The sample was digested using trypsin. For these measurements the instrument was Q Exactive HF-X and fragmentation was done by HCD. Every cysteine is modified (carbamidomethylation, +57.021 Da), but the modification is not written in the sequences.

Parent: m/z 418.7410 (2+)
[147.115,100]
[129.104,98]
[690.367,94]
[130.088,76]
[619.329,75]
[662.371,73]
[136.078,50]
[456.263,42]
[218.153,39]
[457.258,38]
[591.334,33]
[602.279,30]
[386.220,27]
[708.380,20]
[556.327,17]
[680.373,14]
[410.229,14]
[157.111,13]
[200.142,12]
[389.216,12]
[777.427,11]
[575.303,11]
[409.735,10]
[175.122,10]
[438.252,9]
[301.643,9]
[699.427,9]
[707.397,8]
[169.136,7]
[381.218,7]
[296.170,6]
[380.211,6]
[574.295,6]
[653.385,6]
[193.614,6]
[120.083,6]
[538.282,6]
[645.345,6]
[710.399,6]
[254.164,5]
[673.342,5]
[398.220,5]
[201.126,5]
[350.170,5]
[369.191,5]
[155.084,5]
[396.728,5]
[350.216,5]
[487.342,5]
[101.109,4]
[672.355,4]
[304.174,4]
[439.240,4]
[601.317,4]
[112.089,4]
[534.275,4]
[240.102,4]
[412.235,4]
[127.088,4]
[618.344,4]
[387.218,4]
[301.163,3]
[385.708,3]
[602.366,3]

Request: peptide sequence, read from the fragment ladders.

Neutral precursor mass: 835.467 Da, from m/z 418.7410 at charge 2+.

Beginning at water plus a proton (19.018), read the y ions from the C-terminus:
y1 147.115: +128.097 = K
y2 218.153: +71.038 = A
y3 381.218: +163.065 = Y
y(n) 680.373: +299.155 = a gap that fits L/I + W (order open)
What remains between the final y ion and the whole peptide (MH+)? 156.10 = R

b series, N-terminal end first, starting from the mass of a proton (1.007):
b2 254.164: +253.157 = a gap that fits P + R (order open)
b4 456.263: +202.099 = maybe T + T
b5 619.329: +163.066 = Y
b6 690.367: +71.038 = A
Last b -> MH+ - H2O (whole peptide): 128.10 = K

Between the cleavages of b 254.164 and y 680.373, by the precursor mass: 97.06 = P

The steps fix RP[202.099]YAK, where a mass stands for residues that they leave open.

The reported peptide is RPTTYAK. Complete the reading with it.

TT weighs 202.095, for the gap of 202.099.
Calculated mass 835.455 Da; observed 835.467 Da.

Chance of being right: 99%
Peak labels: 147.115 -> y1, 129.104 -> y1-H2O, 690.367 -> b6, 130.088 -> y1-NH3, 619.329 -> b5, 662.371 -> a6, 136.078 -> imm(Y), 456.263 -> b4, 218.153 -> y2, 591.334 -> a5, 680.373 -> y6, 410.229 -> precursor-NH3^2+, 200.142 -> y2-H2O, 409.735 -> precursor-H2O^2+, 438.252 -> b4-H2O, 381.218 -> y3, 254.164 -> b2, 673.342 -> b6-NH3, 201.126 -> y2-NH3, 101.109 -> imm(K), 672.355 -> b6-H2O, 439.240 -> b4-NH3, 601.317 -> b5-H2O, 112.089 -> imm(R-NH3), 301.163 -> b5-H2O^2+